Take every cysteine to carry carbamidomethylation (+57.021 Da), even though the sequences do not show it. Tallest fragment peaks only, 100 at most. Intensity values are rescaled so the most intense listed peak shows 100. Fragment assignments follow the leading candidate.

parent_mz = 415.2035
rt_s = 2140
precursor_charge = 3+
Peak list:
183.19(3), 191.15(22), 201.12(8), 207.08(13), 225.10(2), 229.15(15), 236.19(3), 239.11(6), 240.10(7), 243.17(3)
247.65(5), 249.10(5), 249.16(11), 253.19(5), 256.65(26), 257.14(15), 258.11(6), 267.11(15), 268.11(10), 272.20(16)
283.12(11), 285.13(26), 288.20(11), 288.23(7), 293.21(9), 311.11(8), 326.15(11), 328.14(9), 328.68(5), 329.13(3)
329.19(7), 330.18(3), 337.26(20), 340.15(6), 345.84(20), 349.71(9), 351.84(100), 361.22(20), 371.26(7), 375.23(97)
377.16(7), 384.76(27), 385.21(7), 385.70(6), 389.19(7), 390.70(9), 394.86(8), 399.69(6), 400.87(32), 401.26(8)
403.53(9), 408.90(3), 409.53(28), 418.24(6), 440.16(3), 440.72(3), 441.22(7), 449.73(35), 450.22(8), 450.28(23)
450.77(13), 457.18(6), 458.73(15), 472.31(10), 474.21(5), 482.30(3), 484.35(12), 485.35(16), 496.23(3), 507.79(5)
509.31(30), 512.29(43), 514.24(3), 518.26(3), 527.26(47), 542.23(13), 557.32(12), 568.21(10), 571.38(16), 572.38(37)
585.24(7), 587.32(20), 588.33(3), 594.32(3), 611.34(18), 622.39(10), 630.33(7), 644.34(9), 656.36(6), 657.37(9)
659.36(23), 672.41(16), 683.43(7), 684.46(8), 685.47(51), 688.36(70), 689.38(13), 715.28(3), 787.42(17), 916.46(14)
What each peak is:
- y8^3+, 351.84
- y3, 375.23
- y8^2+, 527.26
- y4, 512.29
- y7-H2O^2+, 449.73
- parent-NH3^3+, 409.53
- y4^2+, 256.65
- y5, 659.36
- y6, 787.42
- y7^2+, 458.73
- y7, 916.46
- internal HEQF, 542.23
- y2, 288.20
- b4-NH3, 568.21
- b2, 328.14
- y7-NH3^2+, 450.22
- y6-H2O^2+, 385.21
- b4, 585.24
- b3, 457.18
- y6-NH3^2+, 385.70
- y4-H2O^2+, 247.65
- y5^2+, 330.18
- y8-H2O^2+, 518.26
- b5-NH3, 715.28
Peptide: (carb)-FHEQFHSLR (confidence 0.99)
Modifications: carbamylation on the N-terminus
Chemical formula: C56H78N18O15
Error: -0.6 ppm
Residues whose order the peaks leave open: L8-R9

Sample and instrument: Sample: Homo sapiens. Conditions of this sample: strain: BT-474; material: cultured breast cancer cells; extract: full proteome, hydrophilic strong anion exchange fractionation; fraction: 9. The protease here was trypsin. Ion dissociation was performed by HCD.